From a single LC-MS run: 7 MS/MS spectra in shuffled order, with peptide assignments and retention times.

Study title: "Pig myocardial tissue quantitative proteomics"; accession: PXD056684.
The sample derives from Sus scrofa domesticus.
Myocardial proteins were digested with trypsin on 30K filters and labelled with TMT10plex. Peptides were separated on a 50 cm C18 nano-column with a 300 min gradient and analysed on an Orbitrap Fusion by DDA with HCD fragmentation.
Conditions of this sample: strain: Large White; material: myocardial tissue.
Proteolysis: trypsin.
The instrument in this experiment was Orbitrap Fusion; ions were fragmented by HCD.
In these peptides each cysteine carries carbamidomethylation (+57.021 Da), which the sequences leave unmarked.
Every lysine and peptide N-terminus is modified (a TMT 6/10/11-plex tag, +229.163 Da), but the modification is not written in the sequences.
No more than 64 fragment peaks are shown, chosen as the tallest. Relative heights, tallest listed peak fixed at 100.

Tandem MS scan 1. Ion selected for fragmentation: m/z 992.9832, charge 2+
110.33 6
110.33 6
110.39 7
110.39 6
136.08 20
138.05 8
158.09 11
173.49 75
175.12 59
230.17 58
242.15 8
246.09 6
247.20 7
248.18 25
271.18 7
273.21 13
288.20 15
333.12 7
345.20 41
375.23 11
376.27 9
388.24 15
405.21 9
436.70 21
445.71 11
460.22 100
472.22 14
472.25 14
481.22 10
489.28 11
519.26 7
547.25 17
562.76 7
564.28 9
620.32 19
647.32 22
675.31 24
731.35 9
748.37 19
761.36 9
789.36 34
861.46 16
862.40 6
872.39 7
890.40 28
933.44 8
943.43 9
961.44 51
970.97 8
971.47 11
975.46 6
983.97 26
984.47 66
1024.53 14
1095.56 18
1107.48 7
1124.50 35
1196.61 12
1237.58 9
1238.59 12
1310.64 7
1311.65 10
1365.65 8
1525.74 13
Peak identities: 175.12 = y1; 288.20 = y2; 375.23 = y3; 489.28 = y4; 620.32 = y5; 748.37 = y6; 861.46 = y7; 1024.53 = y8; 1095.56 = y9; 1196.61 = y10; 1310.64 = y11; 1525.74 = y13; 345.20 = b1; 460.22 = b2; 547.25 = b3; 675.31 = b4; 789.36 = b5; 890.40 = b6; 961.44 = b7; 1124.50 = b8; 1237.58 = b9; 1365.65 = b10; 158.09 = y1-NH3; 271.18 = y2-NH3; 472.25 = y4-NH3; 731.35 = y6-NH3; 647.32 = y11-NH3++; 872.39 = b6-H2O; 943.43 = b7-H2O; 1107.48 = b8-NH3; 519.26 = a3; 761.36 = a5; 862.40 = a6; 933.44 = a7; 983.97 = prec-H2O++; 984.47 = prec-NH3++; 242.15 = LQ internal; 246.09 = MN internal; 333.12 = MNS internal; 405.21 = YLQ internal; 136.08 = Imm-Y; 230.17 = whole tag; 1238.59 = b9 13C; 1311.65 = y11 13C
Assignment: DDSQNTAYLQMNSLR [very strong, 99%]
Retention time: 91.4 min

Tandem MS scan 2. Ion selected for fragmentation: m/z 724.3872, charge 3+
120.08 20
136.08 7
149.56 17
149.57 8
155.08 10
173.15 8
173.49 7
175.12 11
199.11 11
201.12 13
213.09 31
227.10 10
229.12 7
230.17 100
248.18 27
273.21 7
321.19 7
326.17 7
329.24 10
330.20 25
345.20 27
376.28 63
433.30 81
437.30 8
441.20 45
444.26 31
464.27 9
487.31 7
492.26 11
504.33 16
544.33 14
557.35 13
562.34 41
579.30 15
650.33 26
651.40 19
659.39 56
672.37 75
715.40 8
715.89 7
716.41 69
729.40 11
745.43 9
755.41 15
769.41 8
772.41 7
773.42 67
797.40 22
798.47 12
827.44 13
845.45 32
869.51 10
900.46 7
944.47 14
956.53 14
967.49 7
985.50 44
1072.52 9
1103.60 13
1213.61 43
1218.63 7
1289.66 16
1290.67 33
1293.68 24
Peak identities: 376.28 = y1; 433.30 = y2; 562.34 = y3; 659.39 = y4; 330.20 = y4++; 716.41 = y5; 845.45 = y6; 329.24 = b1; 444.26 = b2; 557.35 = b3; 672.37 = b4; 773.42 = b5; 985.50 = b7; 1213.61 = b9; 544.33 = y3-H2O; 321.19 = y4-H2O++; 827.44 = y6-H2O; 755.41 = b5-H2O; 967.49 = b7-H2O; 745.43 = a5; 155.08 = GP internal; 199.11 = TP internal; 201.12 = DI-CO internal; 213.09 = PD internal; 227.10 = PE internal; 229.12 = DI internal; 326.17 = PDL internal; 441.20 = PDLD internal; 230.17 = whole tag
Assignment: VDIDTPDLDIEGPEGK [very strong, 99%]
Retention time: 170.4 min

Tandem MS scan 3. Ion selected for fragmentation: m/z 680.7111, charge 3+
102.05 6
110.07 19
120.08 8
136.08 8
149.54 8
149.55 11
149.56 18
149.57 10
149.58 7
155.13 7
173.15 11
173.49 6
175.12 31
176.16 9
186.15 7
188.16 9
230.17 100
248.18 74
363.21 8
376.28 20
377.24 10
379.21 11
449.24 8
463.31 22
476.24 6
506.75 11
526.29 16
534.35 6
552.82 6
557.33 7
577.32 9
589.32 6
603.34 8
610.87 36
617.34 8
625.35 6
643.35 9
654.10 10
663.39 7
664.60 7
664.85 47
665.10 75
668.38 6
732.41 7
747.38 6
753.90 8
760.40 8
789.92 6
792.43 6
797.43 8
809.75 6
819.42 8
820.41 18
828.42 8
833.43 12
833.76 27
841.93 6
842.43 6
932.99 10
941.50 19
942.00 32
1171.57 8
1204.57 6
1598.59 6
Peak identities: 376.28 = y1; 463.31 = y2; 534.35 = y3; 663.39 = y4; 792.43 = y5; 610.87 = y7++; 668.38 = y8++; 732.41 = y9++; 377.24 = b1; 577.32 = b3; 820.41 = b5; 753.90 = b9++; 102.05 = Imm-E; 120.08 = Imm-F; 230.17 = whole tag
Assignment: FAEQDAKEEASK [very strong, 99%]
Retention time: 49.3 min

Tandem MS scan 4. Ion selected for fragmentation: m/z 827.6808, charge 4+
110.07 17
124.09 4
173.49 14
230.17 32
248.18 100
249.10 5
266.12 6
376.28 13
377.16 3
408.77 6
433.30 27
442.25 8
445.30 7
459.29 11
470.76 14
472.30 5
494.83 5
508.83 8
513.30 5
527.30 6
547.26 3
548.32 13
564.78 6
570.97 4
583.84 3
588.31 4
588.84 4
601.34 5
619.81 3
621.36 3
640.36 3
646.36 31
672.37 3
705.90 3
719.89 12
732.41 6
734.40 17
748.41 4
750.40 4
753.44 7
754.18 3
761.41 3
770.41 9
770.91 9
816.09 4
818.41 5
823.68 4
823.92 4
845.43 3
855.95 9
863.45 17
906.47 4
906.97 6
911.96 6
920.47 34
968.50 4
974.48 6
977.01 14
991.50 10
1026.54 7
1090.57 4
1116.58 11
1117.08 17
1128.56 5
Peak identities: 376.28 = y1; 433.30 = y2; 548.32 = y3; 734.40 = y4; 863.45 = y5; 991.50 = y6; 1128.56 = y7; 564.78 = y7++; 408.77 = b3++; 459.29 = b4++; 508.83 = b5++; 588.84 = b6++; 646.36 = b7++; 719.89 = b8++; 770.41 = b9++; 855.95 = b11++; 920.47 = b12++; 977.01 = b13++; 1026.54 = b14++; 1090.57 = b15++; 845.43 = y5-H2O; 974.48 = y6-NH3; 619.81 = y8-H2O++; 761.41 = b9-H2O++; 911.96 = b12-NH3++; 968.50 = b13-NH3++; 266.12 = QH internal; 110.07 = Imm-H; 230.17 = whole tag; 770.91 = b9++ 13C
Assignment: KTQTVCDFTNGELVQHQEWDGK [very strong, 99%]
Retention time: 101.5 min

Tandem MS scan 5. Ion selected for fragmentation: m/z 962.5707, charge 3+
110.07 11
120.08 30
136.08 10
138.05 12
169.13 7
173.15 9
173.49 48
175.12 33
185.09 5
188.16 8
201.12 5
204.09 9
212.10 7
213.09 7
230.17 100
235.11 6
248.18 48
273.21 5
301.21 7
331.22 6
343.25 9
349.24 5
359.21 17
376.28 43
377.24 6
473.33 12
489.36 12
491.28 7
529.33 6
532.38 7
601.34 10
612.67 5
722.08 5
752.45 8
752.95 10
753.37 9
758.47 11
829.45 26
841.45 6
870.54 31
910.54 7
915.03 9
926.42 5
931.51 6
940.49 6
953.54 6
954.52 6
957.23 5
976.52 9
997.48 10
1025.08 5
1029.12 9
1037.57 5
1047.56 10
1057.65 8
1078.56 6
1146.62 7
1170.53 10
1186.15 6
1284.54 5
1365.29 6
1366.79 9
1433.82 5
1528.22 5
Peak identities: 175.12 = y1; 532.38 = y2; 758.47 = y4; 1057.65 = y7; 529.33 = y7++; 870.54 = y11++; 1029.12 = y14++; 359.21 = b1; 601.34 = b3; 829.45 = b5; 976.52 = b6; 1047.56 = b7; 1146.62 = b8; 915.03 = b12++; 120.08 = Imm-F; 230.17 = whole tag
Assignment: EIELDFAVPLKDVTVPEKR [very strong, 99%]
Retention time: 188.0 min

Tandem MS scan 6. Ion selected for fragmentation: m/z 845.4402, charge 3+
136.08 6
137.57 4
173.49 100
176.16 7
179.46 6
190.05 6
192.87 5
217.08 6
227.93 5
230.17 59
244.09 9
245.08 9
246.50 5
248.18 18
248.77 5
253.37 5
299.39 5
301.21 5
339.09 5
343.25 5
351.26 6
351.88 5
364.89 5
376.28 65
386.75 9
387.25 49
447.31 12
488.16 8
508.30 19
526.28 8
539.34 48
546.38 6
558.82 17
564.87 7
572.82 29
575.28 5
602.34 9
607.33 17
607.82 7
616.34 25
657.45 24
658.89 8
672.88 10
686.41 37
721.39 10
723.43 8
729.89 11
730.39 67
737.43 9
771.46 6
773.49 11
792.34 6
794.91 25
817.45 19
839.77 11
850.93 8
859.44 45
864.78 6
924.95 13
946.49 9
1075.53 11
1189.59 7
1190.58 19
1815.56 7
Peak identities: 376.28 = y1; 539.34 = y2; 686.41 = y3; 817.45 = y4; 946.49 = y5; 1075.53 = y6; 301.21 = b1; 773.49 = b3; 387.25 = b3++; 508.30 = b5++; 572.82 = b6++; 616.34 = b7++; 672.88 = b8++; 730.39 = b9++; 794.91 = b10++; 859.44 = b11++; 924.95 = b12++; 607.33 = b7-H2O++; 607.82 = b7-NH3++; 721.39 = b9-H2O++; 850.93 = b11-NH3++; 839.77 = prec-NH3+++; 217.08 = ES internal; 244.09 = DQ internal; 245.08 = DE internal; 136.08 = Imm-Y; 230.17 = whole tag
Assignment: AKDQNESLDEEMFYK [very strong, 99%]
Retention time: 102.0 min

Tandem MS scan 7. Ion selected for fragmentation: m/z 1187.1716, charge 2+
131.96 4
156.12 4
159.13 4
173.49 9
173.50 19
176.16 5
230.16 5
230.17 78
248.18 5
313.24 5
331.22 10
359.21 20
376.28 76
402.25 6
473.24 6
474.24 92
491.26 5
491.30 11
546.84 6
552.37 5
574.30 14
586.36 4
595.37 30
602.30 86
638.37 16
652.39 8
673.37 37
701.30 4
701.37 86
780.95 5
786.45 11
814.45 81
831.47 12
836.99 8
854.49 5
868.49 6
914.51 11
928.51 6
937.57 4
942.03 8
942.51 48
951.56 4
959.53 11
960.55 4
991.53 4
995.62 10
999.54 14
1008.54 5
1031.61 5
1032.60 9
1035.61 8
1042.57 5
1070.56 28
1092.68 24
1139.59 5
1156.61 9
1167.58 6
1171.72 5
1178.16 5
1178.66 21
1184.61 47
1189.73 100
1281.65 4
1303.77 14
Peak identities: 376.28 = y1; 491.30 = y2; 638.37 = y3; 995.62 = y4; 1092.68 = y5; 1189.73 = y6; 1303.77 = y7; 652.39 = y7++; 836.99 = y10++; 359.21 = b1; 474.24 = b2; 602.30 = b3; 701.37 = b4; 814.45 = b5; 942.51 = b6; 1070.56 = b7; 1184.61 = b8; 1281.65 = b9; 868.49 = b11++; 999.54 = b13++; 1171.72 = y6-H2O; 1167.58 = b8-NH3; 331.22 = a1; 574.30 = a3; 673.37 = a4; 786.45 = a5; 914.51 = a6; 1042.57 = a7; 1156.61 = a8; 1178.16 = prec-H2O++; 1178.66 = prec-NH3++; 552.37 = PPK internal; 230.17 = whole tag
Assignment: EDQVLQQNPPKFDK [very strong, 99%]
Retention time: 82.0 min